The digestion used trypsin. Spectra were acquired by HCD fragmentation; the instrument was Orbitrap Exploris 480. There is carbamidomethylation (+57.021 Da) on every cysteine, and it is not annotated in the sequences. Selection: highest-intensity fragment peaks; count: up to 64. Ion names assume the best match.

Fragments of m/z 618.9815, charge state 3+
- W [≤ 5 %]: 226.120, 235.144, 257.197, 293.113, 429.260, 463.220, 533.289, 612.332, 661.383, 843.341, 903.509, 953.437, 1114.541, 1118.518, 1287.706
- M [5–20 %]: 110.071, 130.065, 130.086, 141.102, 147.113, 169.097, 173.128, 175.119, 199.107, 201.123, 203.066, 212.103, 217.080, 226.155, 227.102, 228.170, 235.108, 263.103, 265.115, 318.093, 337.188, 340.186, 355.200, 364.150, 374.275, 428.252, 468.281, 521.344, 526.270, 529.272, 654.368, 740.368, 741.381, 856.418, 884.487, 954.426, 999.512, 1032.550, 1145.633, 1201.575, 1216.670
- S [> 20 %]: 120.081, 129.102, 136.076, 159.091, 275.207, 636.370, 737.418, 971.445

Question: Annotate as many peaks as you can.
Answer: 120.081: Imm-F, 129.102: y1-H2O+, 130.086: y1-NH3+, 147.113: y1+, 159.091: Imm-W, 169.097: b3-H2O++, 199.107: int. PE-CO, 203.066: int. SD, 217.080: int. TD, 226.155: b2+, 227.102: int. PE, 228.170: int. VK, 235.108: int. DF-CO, 257.197: y2-H2O+, 263.103: int. DF, 275.207: y2+, 318.093: int. SDD, 337.188: b3-H2O+, 340.186: int. PEL, 355.200: b3+, 364.150: int. DFT, 374.275: y3+, 463.220: int. TDFV, 468.281: b4+, 521.344: y4+, 636.370: y5+, 737.418: y6+, 856.418: b7+, 884.487: y7+, 953.437: b8-H2O+, 954.426: b8-NH3+, 971.445: b8+, 999.512: y8+, 1114.541: y9+, 1118.518: b9+, 1201.575: y10+

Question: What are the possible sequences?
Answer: KPELWSDDFTDFVKK, 0.99

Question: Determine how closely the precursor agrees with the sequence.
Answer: We calculate m/z 618.9806, so the error is +1.5 ppm.